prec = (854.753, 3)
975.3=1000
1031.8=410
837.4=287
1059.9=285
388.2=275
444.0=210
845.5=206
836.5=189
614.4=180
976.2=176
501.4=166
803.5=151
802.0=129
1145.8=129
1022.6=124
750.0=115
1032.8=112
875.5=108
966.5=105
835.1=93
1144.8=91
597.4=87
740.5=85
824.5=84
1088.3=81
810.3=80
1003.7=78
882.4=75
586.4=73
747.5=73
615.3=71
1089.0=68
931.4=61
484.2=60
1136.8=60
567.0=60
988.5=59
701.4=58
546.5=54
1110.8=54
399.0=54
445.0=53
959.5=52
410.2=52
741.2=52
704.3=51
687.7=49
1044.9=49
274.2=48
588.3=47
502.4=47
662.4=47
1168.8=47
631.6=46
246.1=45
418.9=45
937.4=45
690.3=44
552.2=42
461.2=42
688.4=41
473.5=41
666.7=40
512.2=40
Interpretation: C[+57.0215]LNLISD[+57.0215]SNINNSSVAEKEEIR
Reliability: strong, 90%
Modified residues: carbamidomethylation on C1 and carbamidomethylation on D7
Chemical formula: C104H176N32O41S
Share of listed intensity explained: 44%
Species: Saccharomyces cerevisiae
Precursor neutral mass: 2561.237 Da
Order taken from the database: C1-L2, D7-S8, N9-N11, N12-A16, E17-K18, E19-R22
Assigned peaks:
m/z 975.3: y17^2+
m/z 1031.8: y18^2+
m/z 388.2: b3
m/z 614.4: b5
m/z 501.4: b4
m/z 803.5: y6
m/z 802.0: y14^2+
m/z 1022.6: y18-18^2+
m/z 597.4: b5-17
m/z 1088.3: y19^2+
m/z 615.3: b5 iso1
m/z 931.4: y16^2+
m/z 484.2: b4-17
m/z 701.4: b6
m/z 546.5: y4
m/z 274.2: b2
m/z 502.4: b4 iso1
m/z 631.6: y11^2+
m/z 246.1: a2

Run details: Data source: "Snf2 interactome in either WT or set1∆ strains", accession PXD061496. Sample: Saccharomyces cerevisiae. Recorded for this sample: material: Snf2-GFP affinity purification; extract: GFP nanobody pull-down, in-gel trypsin digest. Proteolytic enzyme: trypsin. Acquired on Orbitrap Fusion. Fragment masses are of low resolution, good to about 0.5 m/z.